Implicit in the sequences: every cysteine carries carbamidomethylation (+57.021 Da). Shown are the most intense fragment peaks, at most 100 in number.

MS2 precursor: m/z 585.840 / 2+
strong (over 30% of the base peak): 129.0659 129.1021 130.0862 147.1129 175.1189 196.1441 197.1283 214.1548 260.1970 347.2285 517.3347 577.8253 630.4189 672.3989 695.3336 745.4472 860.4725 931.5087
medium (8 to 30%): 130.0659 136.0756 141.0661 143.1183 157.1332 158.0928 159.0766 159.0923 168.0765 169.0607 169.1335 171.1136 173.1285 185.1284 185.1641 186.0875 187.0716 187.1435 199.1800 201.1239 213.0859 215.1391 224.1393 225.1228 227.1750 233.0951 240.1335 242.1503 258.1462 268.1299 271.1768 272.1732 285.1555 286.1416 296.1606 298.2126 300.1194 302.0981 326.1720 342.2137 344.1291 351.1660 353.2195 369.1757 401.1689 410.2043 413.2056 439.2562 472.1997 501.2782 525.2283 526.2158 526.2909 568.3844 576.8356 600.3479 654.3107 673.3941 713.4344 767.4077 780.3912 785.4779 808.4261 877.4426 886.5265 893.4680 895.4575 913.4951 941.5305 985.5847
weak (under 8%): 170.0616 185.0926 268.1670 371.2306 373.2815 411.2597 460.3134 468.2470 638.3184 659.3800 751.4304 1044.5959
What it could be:
  QGVTLSPDLIK (99%)
Mods: none
Molecular formula: C52H91N13O17
Calculated mass: 1169.6656 Da
Bond coverage: 7 of 10
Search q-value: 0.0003
Protein match: ABC transporter, periplasmic substrate-binding protein (Rmet_1211, Q1LP29)
Organism: Cupriavidus metallidurans
Peaks accounted for:
y1: 147.1129
y1-H2O: 129.1021
y6: 672.3989
y1-NH3: 130.0862
y2: 260.1970
y8: 886.5265
b2: 186.0875
b8-H2O: 780.3912
b3: 285.1555
b4-NH3: 369.1757
a2: 158.0928
b2-H2O: 168.0765
b3-NH3: 268.1299
y7: 785.4779
b9-H2O: 893.4680
y9: 985.5847
precursor-H2O^2+: 576.8356
b2-NH3: 169.0607
y3: 373.2815
Looks chimeric with: QIADDLGISIK/2 at m/z 586.83, with b2 242.1503, y3 347.2285, y4 460.3134, y5 517.3347, y6 630.4189, y7 745.4472, y8 860.4725, y9 931.5087, y10 1044.5959

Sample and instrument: Sample: Cupriavidus metallidurans CH34. Sample details: medium: Tris-buffered mineral salt medium with sodium gluconate. Proteins were subjected to digestion with trypsin. The peptide ions were fragmented by HCD; the mass spectrometer was Orbitrap Exploris 480.